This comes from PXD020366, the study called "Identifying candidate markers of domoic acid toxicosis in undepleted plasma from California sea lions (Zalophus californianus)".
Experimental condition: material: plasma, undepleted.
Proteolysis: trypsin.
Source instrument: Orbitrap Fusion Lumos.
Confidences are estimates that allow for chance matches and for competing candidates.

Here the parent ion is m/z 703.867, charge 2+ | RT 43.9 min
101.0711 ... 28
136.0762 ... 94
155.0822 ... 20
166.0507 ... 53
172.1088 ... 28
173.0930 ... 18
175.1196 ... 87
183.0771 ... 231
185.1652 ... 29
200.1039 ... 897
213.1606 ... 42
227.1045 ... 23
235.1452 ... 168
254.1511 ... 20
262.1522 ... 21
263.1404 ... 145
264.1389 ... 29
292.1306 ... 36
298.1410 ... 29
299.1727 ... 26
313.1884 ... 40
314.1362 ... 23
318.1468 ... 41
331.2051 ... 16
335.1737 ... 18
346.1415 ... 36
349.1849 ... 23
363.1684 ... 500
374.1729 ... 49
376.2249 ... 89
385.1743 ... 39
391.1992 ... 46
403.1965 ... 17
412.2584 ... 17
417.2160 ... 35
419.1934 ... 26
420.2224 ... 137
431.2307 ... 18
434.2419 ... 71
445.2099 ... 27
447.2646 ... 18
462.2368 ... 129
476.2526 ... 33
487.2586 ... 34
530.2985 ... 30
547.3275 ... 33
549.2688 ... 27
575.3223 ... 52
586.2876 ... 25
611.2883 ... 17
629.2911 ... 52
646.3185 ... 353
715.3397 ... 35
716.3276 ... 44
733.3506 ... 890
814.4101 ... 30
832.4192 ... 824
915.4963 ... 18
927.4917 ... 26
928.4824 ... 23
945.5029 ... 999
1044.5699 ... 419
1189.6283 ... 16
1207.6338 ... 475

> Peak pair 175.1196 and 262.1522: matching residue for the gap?
The gap equals 87.0326 and corresponds to serine (S), which has a residue mass of 87.0320.

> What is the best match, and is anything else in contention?
AQYVLVSPEASSR
Assignment confidence: 0.99
Next best: none

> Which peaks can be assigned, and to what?
101.0711 -> Imm-Q | 136.0762 -> Imm-Y | 172.1088 -> a2 | 175.1196 -> y1 | 183.0771 -> b2-NH3 | 185.1652 -> int. VL-CO | 200.1039 -> b2 | 213.1606 -> int. VL | 227.1045 -> int. PE | 235.1452 -> int. YV-CO | 262.1522 -> y2 | 263.1404 -> int. YV | 292.1306 -> int. QY | 298.1410 -> int. PEA | 314.1362 -> int. SPE | 335.1737 -> a3 | 346.1415 -> b3-NH3 | 349.1849 -> y3 | 363.1684 -> b3 | 376.2249 -> int. YVL | 385.1743 -> int. SPEA | 391.1992 -> int. QYV | 403.1965 -> y4-NH3 | 420.2224 -> y4 | 434.2419 -> a4 | 445.2099 -> b4-NH3 | 462.2368 -> b4 | 547.3275 -> a5 | 549.2688 -> y5 | 575.3223 -> b5 | 629.2911 -> y6-NH3 | 646.3185 -> y6 | 715.3397 -> y7-H2O | 716.3276 -> y7-NH3 | 733.3506 -> y7 | 814.4101 -> y8-H2O | 832.4192 -> y8 | 927.4917 -> y9-H2O | 928.4824 -> y9-NH3 | 945.5029 -> y9 | 1044.5699 -> y10 | 1189.6283 -> y11-H2O | 1207.6338 -> y11

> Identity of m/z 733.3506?
That's y7 at m/z 733.3506, in other words the last 7 residues (SPEASSR), charge 1+.